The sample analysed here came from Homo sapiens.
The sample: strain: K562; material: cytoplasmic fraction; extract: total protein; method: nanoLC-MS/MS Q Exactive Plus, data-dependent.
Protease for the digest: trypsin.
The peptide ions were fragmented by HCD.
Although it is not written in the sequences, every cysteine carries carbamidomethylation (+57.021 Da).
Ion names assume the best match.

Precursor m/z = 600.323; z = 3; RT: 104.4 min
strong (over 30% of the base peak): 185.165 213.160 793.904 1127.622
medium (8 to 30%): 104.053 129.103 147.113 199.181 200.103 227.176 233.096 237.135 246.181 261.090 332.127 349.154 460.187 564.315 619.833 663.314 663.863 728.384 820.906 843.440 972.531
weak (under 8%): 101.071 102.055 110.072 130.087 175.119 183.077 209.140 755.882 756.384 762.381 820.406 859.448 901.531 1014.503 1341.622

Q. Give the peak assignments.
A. y1 = 147.11, y2 = 246.18, y7 = 901.53, y9 = 1127.62, y9^2 = 564.32, y11^2 = 663.86, y12^2 = 728.38, y13^2 = 793.90, y14^2 = 843.44, b2 = 213.16, y1-18 = 129.10, y1-17 = 130.09, y10-17^2 = 619.83, a2 = 185.17, AQ internal = 200.10, ME-28 internal = 233.10, ME internal = 261.09, MEA internal = 332.13, MEAQ internal = 460.19, imm Q = 101.07, imm E = 102.06, imm M = 104.05

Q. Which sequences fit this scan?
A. LVMEAQPEWLRAEVK
Estimated probability: 99%

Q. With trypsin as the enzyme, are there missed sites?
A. Count: 1. Location: after R11.

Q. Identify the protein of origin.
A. Protein bicaudal D homolog 2 (BICD2, Q8TD16), residues 13 to 27.

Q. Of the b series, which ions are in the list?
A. b2.

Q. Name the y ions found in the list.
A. y1, y2, y7, y9, y11, y12, y13 and y14.